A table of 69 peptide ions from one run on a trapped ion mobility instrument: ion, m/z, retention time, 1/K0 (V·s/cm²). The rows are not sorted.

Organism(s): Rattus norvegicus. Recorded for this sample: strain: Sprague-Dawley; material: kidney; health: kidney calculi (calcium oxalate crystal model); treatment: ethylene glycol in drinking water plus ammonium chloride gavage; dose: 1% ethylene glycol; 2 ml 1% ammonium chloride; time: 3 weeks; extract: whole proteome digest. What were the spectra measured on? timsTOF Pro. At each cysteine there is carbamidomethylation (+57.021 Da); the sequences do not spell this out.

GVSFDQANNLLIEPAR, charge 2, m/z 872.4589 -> 1/K0 1.118, RT 63.9 min
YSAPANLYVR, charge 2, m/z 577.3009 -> 1/K0 0.919, RT 36.0 min
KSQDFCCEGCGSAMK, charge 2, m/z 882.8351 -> 1/K0 1.096, RT 11.6 min
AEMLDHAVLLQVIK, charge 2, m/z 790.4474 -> 1/K0 1.101, RT 68.5 min
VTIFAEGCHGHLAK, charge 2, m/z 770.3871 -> 1/K0 1.112, RT 22.2 min
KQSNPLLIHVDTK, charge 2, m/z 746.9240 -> 1/K0 1.043, RT 28.2 min
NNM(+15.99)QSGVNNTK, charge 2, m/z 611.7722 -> 1/K0 0.903, RT 7.2 min
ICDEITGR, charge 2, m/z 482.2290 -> 1/K0 0.826, RT 15.6 min
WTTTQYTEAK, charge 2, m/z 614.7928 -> 1/K0 0.945, RT 21.2 min
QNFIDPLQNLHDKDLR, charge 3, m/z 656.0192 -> 1/K0 0.896, RT 53.2 min
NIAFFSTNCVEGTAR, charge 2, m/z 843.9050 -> 1/K0 1.089, RT 57.4 min
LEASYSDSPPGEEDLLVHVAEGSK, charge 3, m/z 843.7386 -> 1/K0 1.018, RT 60.9 min
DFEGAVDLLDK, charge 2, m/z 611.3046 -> 1/K0 0.915, RT 64.8 min
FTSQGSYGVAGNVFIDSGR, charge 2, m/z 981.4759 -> 1/K0 1.173, RT 56.8 min
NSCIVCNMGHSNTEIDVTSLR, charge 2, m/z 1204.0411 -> 1/K0 1.304, RT 48.0 min
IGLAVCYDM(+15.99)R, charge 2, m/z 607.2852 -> 1/K0 0.939, RT 41.6 min
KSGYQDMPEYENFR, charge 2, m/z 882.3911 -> 1/K0 1.103, RT 33.7 min
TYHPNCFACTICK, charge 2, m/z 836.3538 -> 1/K0 1.083, RT 26.9 min
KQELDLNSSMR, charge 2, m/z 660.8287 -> 1/K0 0.971, RT 20.8 min
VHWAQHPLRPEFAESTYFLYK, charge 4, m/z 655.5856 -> 1/K0 0.922, RT 56.9 min
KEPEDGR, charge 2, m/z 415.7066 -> 1/K0 0.770, RT 4.2 min
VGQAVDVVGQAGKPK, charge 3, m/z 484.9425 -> 1/K0 0.856, RT 17.8 min
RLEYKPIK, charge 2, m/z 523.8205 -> 1/K0 0.886, RT 10.5 min
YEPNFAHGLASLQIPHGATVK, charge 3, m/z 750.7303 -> 1/K0 1.046, RT 58.5 min
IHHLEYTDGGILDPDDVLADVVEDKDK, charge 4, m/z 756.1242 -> 1/K0 0.972, RT 74.3 min
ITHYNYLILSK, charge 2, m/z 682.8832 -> 1/K0 1.024, RT 42.7 min
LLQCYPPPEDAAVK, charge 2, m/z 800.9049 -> 1/K0 1.068, RT 38.0 min
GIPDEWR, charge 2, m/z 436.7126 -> 1/K0 0.787, RT 32.5 min
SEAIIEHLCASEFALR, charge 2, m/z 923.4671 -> 1/K0 1.171, RT 64.5 min
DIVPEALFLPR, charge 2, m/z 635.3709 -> 1/K0 1.004, RT 79.8 min
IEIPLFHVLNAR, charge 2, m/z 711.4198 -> 1/K0 1.069, RT 78.3 min
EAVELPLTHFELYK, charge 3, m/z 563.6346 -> 1/K0 0.905, RT 72.8 min
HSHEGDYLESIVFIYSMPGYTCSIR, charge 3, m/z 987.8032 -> 1/K0 1.072, RT 79.4 min
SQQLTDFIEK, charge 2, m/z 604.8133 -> 1/K0 0.957, RT 44.5 min
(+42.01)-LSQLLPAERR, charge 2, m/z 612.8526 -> 1/K0 0.931, RT 62.8 min
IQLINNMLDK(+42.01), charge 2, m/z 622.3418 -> 1/K0 0.963, RT 47.2 min
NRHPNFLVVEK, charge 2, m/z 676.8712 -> 1/K0 0.963, RT 21.6 min
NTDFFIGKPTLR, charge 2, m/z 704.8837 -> 1/K0 1.041, RT 47.9 min
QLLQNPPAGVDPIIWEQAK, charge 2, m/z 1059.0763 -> 1/K0 1.238, RT 75.0 min
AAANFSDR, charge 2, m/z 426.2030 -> 1/K0 0.794, RT 9.2 min
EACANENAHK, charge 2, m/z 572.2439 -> 1/K0 0.891, RT 4.2 min
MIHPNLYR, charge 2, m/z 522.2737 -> 1/K0 0.905, RT 23.2 min
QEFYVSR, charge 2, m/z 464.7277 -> 1/K0 0.853, RT 21.3 min
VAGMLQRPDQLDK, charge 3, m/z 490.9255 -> 1/K0 0.770, RT 27.2 min
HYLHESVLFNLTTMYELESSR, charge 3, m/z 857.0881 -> 1/K0 1.036, RT 77.8 min
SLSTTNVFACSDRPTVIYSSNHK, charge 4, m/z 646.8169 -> 1/K0 0.916, RT 43.9 min
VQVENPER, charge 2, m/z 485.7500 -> 1/K0 0.838, RT 10.2 min
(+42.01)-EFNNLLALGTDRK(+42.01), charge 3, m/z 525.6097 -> 1/K0 0.806, RT 38.2 min
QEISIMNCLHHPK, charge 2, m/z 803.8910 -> 1/K0 1.116, RT 32.6 min
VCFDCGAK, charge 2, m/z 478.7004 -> 1/K0 0.830, RT 14.9 min
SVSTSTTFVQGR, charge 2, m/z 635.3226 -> 1/K0 0.955, RT 22.1 min
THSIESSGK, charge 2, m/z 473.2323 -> 1/K0 0.825, RT 5.9 min
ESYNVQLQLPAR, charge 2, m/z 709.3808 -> 1/K0 1.005, RT 49.9 min
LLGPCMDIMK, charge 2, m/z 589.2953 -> 1/K0 0.927, RT 57.7 min
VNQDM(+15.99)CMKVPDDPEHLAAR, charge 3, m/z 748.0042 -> 1/K0 1.010, RT 27.4 min
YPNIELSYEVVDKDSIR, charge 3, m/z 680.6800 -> 1/K0 0.925, RT 60.3 min
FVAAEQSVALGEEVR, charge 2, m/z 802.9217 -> 1/K0 1.060, RT 46.5 min
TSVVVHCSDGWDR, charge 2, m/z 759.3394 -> 1/K0 1.046, RT 21.7 min
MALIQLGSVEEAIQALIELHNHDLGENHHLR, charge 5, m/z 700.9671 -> 1/K0 0.949, RT 82.0 min
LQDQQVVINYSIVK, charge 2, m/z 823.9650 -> 1/K0 1.114, RT 55.3 min
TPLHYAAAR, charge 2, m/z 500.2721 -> 1/K0 0.870, RT 11.1 min
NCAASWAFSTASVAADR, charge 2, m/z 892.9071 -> 1/K0 1.121, RT 56.4 min
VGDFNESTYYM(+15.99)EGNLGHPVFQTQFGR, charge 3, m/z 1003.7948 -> 1/K0 1.071, RT 62.8 min
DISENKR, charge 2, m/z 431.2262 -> 1/K0 0.814, RT 6.3 min
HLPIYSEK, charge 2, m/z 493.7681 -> 1/K0 0.896, RT 17.2 min
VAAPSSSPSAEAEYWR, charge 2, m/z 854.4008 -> 1/K0 1.099, RT 38.6 min
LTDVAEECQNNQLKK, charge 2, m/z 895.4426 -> 1/K0 1.179, RT 14.5 min
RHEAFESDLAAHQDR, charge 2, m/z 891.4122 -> 1/K0 1.143, RT 17.9 min
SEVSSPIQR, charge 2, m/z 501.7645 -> 1/K0 0.850, RT 14.5 min